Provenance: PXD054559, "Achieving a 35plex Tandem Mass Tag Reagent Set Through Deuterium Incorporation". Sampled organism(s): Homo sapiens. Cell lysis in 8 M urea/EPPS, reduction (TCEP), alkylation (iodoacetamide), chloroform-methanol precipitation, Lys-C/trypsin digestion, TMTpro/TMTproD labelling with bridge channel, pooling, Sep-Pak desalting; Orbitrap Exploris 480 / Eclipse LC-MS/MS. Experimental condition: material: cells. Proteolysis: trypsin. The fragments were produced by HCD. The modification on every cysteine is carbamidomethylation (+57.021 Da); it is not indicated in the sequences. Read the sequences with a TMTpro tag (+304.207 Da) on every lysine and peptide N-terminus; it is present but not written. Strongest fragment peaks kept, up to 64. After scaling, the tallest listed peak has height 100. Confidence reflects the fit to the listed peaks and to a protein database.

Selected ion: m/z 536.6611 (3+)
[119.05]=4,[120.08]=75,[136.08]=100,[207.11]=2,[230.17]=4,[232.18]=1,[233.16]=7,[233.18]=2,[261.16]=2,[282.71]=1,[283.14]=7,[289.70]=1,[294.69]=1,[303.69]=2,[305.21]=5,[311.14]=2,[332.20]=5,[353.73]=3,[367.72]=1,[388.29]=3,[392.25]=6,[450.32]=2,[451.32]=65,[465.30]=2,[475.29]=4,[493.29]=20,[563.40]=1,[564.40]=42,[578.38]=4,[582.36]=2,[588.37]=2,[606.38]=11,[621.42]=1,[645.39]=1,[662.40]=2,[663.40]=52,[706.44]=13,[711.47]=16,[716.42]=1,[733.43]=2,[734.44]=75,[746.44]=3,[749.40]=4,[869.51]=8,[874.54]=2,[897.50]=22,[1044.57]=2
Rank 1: STIGAYFLK [secure]
Chemical formula: C64[13C]14H124N12[15N]4O19; Calculated monoisotopic mass: 1606.9580 Da; Precursor error: +2.2 ppm; Explained intensity: 92%; Bonds covered: 8 of 8; Protein match: WD repeat-containing protein 36 (WDR36, Q8NI36); Location: 422-430; Neutral mass: 1606.961 Da; Order not shown by the fragments: none
What each peak is:
- 120.08: Imm-F
- 136.08: Imm-Y
- 233.16: internal FL-CO
- 261.16: internal FL
- 282.71: y2(2+)
- 283.14: internal YF-CO
- 305.21: intact tag
- 311.14: internal YF
- 392.25: b1
- 451.32: y1
- 465.30: a2
- 475.29: b2-H2O
- 493.29: b2
- 564.40: y2
- 578.38: a3
- 588.37: b3-H2O
- 606.38: b3
- 645.39: b4-H2O
- 663.40: b4
- 706.44: a5
- 711.47: y3
- 716.42: b5-H2O
- 734.44: b5
- 869.51: a6
- 874.54: y4
- 897.50: b6
- 1044.57: b7